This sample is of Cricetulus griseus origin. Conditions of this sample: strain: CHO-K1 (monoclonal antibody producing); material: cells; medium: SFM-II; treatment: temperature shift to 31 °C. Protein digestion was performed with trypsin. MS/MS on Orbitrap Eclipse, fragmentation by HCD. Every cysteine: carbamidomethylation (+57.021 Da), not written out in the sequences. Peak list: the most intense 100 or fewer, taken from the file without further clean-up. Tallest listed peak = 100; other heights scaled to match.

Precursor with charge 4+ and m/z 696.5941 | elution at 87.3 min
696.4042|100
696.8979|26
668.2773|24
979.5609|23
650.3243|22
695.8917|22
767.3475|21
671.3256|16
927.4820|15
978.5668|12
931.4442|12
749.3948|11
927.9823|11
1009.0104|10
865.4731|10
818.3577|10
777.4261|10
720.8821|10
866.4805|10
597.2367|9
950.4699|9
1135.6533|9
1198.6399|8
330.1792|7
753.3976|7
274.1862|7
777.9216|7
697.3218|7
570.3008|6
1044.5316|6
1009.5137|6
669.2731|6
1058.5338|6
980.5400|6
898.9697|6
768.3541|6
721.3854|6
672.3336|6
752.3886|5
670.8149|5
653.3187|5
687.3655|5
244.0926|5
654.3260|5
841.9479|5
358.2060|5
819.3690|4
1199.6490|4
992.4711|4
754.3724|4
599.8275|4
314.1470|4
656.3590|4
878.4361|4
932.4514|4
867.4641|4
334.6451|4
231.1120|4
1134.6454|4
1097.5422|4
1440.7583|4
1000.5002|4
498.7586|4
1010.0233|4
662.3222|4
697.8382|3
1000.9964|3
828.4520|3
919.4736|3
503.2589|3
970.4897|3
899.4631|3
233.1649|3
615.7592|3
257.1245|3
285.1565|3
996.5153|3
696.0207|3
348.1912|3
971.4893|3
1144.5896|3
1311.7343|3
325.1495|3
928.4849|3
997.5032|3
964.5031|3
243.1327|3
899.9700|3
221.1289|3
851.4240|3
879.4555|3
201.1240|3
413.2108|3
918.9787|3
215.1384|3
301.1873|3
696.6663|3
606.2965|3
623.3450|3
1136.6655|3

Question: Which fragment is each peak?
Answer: {"301.19": "y3 +PGK", "358.21": "y4 +G", "828.45": "y8", "1198.64": "y12", "599.83": "y12(2+)", "1311.73": "y13 +I", "656.36": "y13(2+)", "1440.76": "y14 +E", "720.88": "y14(2+)", "777.43": "y15(2+) +I", "841.95": "y16(2+) +E", "898.97": "y17(2+) +N", "927.48": "y18(2+) +G", "1009.01": "y19(2+) +Y", "1058.53": "y20(2+) +V", "753.40": "y22(3+) +AA", "597.24": "b5", "668.28": "b6 +A", "334.65": "b6(2+)", "767.35": "b7 +V", "615.76": "b11(2+)", "918.98": "y18-NH3(2+)", "1000.50": "y19-NH3(2+)", "721.39": "y14(2+) iso1", "768.35": "b7 iso1", "777.92": "y15(2+) iso1", "919.47": "y18-NH3(2+) iso1", "927.98": "y18(2+) iso1", "928.48": "y18(2+) iso2", "1001.00": "y19-NH3(2+) iso1", "1009.51": "y19(2+) iso1", "1010.02": "y19(2+) iso2", "1199.65": "y12 iso1"}

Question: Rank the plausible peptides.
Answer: HIDCAAVYGNEIEIGEALKENVGPGK
Confidence: firm

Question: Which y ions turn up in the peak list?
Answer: y3, y4, y8, y12, y13, y14, y15, y16, y17, y18, y19, y20 and y22.

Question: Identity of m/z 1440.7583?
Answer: mz=1440.7583; ion=y14; description=the last 14 residues (EIGEALKENVGPGK), charge 1+